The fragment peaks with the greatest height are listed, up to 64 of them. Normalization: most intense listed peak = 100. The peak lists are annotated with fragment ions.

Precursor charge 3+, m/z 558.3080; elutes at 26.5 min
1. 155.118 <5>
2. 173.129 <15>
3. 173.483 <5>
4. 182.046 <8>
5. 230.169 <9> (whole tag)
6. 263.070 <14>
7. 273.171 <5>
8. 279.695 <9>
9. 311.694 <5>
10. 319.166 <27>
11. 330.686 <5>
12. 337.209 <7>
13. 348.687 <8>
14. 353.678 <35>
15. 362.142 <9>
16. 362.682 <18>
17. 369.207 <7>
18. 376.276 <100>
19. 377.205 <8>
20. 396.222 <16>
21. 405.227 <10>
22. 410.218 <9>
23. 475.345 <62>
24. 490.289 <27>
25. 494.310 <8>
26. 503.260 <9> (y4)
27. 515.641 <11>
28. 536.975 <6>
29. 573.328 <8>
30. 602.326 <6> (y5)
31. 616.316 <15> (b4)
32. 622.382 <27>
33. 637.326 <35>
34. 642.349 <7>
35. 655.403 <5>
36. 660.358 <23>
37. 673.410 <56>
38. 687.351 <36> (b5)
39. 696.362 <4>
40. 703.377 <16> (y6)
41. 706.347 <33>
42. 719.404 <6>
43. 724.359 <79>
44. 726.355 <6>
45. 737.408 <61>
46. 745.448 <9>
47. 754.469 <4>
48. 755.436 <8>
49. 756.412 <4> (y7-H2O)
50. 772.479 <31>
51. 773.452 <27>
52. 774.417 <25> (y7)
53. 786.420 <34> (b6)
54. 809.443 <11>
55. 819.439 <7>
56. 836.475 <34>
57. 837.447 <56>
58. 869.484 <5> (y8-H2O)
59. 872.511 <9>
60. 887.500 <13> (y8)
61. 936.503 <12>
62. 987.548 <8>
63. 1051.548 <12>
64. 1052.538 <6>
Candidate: (tmt)-AEADAVLATVQEAR (confidence 90%)
Formula: C68[13C]4H122N19[15N]O25 | Precursor mass error: +1.6 ppm | Matched intensity: 14% | Protein match: Uncharacterized protein (CHLRE_09g390282v5, A0A2K3DE33) | Residues: 65-78 | Stretches of unproven order: A1-D4, Q11-R14

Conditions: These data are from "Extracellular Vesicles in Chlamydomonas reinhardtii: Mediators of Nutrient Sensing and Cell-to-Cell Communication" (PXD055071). The sample originates from Chlamydomonas reinhardtii. The study examines extracellular vesicles released by the green microalga Chlamydomonas reinhardtii at different growth stages and under nitrogen depletion. EV proteomes were compared across logarithmic growth, nitrogen depletion and plateau (stationary) stage cultures, each in triplicate. Recorded for this sample: material: extracellular vesicles from culture medium. The protein sample was treated with trypsin for digestion. The instrument in this experiment was Orbitrap Fusion; ions were fragmented by HCD.